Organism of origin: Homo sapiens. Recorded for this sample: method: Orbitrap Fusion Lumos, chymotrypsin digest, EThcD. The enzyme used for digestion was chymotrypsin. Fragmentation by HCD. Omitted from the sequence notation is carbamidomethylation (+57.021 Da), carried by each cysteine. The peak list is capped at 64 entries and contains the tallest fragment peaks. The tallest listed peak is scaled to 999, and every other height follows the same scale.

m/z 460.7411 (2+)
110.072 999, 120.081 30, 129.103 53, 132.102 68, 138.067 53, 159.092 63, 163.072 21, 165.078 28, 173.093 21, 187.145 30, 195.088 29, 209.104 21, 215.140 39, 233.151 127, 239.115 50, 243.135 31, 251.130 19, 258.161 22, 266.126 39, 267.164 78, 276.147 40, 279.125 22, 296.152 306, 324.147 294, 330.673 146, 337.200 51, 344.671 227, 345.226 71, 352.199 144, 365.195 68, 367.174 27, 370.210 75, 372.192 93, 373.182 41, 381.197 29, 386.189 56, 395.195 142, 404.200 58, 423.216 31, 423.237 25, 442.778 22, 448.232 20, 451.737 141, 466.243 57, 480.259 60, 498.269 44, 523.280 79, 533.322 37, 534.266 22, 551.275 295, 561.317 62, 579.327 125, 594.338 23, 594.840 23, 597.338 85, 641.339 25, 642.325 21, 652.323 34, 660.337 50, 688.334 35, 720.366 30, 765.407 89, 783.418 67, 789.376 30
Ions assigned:
m/z 132.10: y1
m/z 233.15: y2
m/z 370.21: y3
m/z 498.27: y5
m/z 597.34: y6
m/z 783.42: y7
m/z 324.15: b2
m/z 423.22: b3
m/z 551.28: b5
m/z 688.33: b6
m/z 344.67: b6²⁺
m/z 789.38: b7
m/z 395.20: b7²⁺
m/z 215.14: y2-H2O
m/z 352.20: y3-H2O
m/z 423.24: y4-H2O
m/z 480.26: y5-H2O
m/z 579.33: y6-H2O
m/z 765.41: y7-H2O
m/z 386.19: b7-H2O²⁺
m/z 296.15: a2
m/z 523.28: a5
m/z 660.34: a6
m/z 451.74: precursor-H2O²⁺
m/z 209.10: internal AH
m/z 239.12: internal HT
m/z 266.13: internal GAH
m/z 365.20: internal VGAH
m/z 367.17: internal GAHT
m/z 110.07: H immonium
m/z 159.09: W immonium
Hits:
* HWVGAHTL (secure, 99%)
Modified residues: none | Backbone bonds with an ion: 6 of 7 | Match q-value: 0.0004 | Measured neutral mass: 919.468 Da | Stretches of unproven order: G4-A5